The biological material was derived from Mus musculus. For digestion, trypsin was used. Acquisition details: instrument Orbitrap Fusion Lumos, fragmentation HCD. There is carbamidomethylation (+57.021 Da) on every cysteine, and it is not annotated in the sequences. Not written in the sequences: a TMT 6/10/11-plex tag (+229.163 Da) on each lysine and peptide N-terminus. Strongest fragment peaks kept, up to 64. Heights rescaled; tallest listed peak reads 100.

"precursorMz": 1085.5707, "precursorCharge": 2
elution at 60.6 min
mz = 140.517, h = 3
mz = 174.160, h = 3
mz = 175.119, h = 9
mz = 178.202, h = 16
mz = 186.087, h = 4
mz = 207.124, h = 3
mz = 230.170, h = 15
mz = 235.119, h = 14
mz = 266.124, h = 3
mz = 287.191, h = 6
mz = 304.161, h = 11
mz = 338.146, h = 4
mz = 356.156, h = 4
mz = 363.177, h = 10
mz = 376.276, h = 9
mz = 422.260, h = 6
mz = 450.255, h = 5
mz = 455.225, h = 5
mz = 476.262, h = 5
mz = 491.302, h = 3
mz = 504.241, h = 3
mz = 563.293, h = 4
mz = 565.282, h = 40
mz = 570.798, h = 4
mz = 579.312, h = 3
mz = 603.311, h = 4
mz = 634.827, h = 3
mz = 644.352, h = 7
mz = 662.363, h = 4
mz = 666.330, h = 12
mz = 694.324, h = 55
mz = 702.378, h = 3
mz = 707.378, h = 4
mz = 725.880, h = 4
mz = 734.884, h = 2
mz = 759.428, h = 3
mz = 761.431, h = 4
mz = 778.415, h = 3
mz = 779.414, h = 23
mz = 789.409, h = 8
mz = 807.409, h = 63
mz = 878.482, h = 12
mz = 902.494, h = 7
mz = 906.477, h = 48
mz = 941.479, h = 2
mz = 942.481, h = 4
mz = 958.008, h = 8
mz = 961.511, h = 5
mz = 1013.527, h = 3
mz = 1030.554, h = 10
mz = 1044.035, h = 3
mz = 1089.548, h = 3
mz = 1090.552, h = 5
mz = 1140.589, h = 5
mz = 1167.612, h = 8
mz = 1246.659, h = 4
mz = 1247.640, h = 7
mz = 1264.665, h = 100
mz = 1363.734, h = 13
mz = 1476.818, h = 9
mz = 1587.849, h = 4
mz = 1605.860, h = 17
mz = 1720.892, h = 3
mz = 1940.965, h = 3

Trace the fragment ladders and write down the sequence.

The precursor ion (m/z 1085.5707, charge 2+) has a neutral mass of 2169.127 Da.

y series, C-terminal end first, starting from the mass of water plus a proton (19.018):
y1 175.119: +156.101 = R
y2 304.161: +129.042 = E
y4 504.241: +200.080 = a gap that may be A + E (this step gives no order)
y5 603.311: +99.070 = V
y6 702.378: +99.067 = V
y7 789.409: +87.031 = S
y8 902.494: +113.085 = L/I
y9 1030.554: +128.060 = Q
y10 1167.612: +137.058 = H
y11 1264.665: +97.053 = P
y12 1363.734: +99.069 = V
y13 1476.818: +113.084 = L/I
y14 1605.860: +129.042 = E
y15 1720.892: +115.032 = D
The last y ion falls 449.24 short of MH+, which corresponds to a gap that may be G + Y, after taking off the terminal +229.16 (this step gives no order)

Take a proton (1.007) as the start and read the b series from the N-terminus:
b1 287.191: +286.184 = G with the terminal +229.16
b2 450.255: +163.064 = Y
b3 565.282: +115.027 = D
b4 694.324: +129.042 = E
b5 807.409: +113.085 = L/I
b6 906.477: +99.068 = V
b8 1140.589: +234.112 = a gap that may be A + Y, or F + S, or H + P (this step gives no order)

The steps fix GYDELVPHQLSVV[gap 200.080]ER, where a mass stands for residues that they leave open. L is written for L/I.

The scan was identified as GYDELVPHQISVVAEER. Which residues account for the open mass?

200.080 = AE (calculated 200.080)
Whole peptide: calculated 2169.127 Da, measured 2169.127.

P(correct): 0.99
Labelled peaks: 1264.665 is y(11); 807.409 is b(5); 694.324 is b(4); 906.477 is b(6); 565.282 is b(3); 779.414 is a(5); 1605.860 is y(14); 230.170 is tag ion; 235.119 is int PH; 1363.734 is y(12); 878.482 is a(6); 666.330 is a(4); 304.161 is y(2); 1030.554 is y(9); 363.177 is int PHQ; 175.119 is y(1); 1476.818 is y(13); 789.409 is y(7); 1167.612 is y(10); 902.494 is y(8); 1247.640 is y(11)-NH3; 287.191 is b(1); 422.260 is a(2); 476.262 is int PHQI; 450.255 is b(2); 1140.589 is b(8); 570.798 is b(8)++; 1246.659 is y(11)-H2O; 1587.849 is y(14)-H2O; 603.311 is y(5); 662.363 is int PHQISV; 563.293 is int PHQIS; 942.481 is y(16)++; 725.880 is b(11)-H2O++; 634.827 is b(9)++; 702.378 is y(6); 504.241 is y(4); 1720.892 is y(15); 207.124 is int PH-CO; 1013.527 is y(9)-NH3; 266.124 is int HQ; 734.884 is b(11)++